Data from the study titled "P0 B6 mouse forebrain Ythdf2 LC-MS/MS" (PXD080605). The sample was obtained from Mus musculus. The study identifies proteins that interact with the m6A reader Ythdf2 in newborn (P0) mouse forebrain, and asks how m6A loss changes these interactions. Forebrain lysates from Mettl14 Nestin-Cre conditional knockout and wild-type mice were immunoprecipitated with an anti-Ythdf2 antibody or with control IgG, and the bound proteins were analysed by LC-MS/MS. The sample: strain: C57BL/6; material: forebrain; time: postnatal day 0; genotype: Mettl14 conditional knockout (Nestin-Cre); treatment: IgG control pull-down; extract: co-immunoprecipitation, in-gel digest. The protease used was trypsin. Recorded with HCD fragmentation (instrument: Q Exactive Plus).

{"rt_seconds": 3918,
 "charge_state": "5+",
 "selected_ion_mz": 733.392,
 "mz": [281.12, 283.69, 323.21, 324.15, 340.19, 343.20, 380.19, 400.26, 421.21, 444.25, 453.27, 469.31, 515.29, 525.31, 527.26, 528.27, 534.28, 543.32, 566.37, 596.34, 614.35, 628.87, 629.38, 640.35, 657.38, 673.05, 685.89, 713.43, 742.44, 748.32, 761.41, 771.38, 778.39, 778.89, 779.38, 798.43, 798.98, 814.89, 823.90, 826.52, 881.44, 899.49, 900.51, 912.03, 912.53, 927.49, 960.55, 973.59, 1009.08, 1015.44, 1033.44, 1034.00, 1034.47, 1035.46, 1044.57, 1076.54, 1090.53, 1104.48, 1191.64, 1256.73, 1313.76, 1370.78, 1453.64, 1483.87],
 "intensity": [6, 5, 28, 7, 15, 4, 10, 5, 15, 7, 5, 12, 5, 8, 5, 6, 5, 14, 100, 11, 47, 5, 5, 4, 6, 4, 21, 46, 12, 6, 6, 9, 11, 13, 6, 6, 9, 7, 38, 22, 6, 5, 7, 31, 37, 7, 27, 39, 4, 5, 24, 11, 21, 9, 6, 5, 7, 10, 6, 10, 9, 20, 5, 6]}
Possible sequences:
- VDKTVAPSTC[+57.0215]SKPTC[+71.0371]PPPELLGGPSVFIFPPKPK | 70%
Peaks accounted for: 283.69 -> y5(2+); 323.21 -> internal-PPK; 324.15 -> internal-PPE; 340.19 -> internal-PEL; 343.20 -> b3; 400.26 -> internal-KTVA; 421.21 -> internal-PPPE; 444.25 -> b4; 453.27 -> internal-PELL; 469.31 -> y4; 525.31 -> b5-H2O; 543.32 -> b5; 566.37 -> y5; 596.34 -> b6-H2O; 614.35 -> b6; 628.87 -> y11(2+); 629.38 -> y11(2+)+i; 657.38 -> y12(2+); 673.05 -> y19(3+); 685.89 -> y13(2+); 713.43 -> y6; 742.44 -> y14(2+); 798.43 -> b8; 798.98 -> y15(2+); 814.89 -> b15-H2O(2+); 823.90 -> b15(2+); 826.52 -> y7; 899.49 -> b9; 912.03 -> y17(2+); 912.53 -> y17(2+)+i; 960.55 -> y18(2+); 973.59 -> y8; 1009.08 -> y19(2+); 1034.00 -> b19(2+); 1090.53 -> b20(2+); 1256.73 -> y11; 1313.76 -> y12; 1370.78 -> y13; 1483.87 -> y14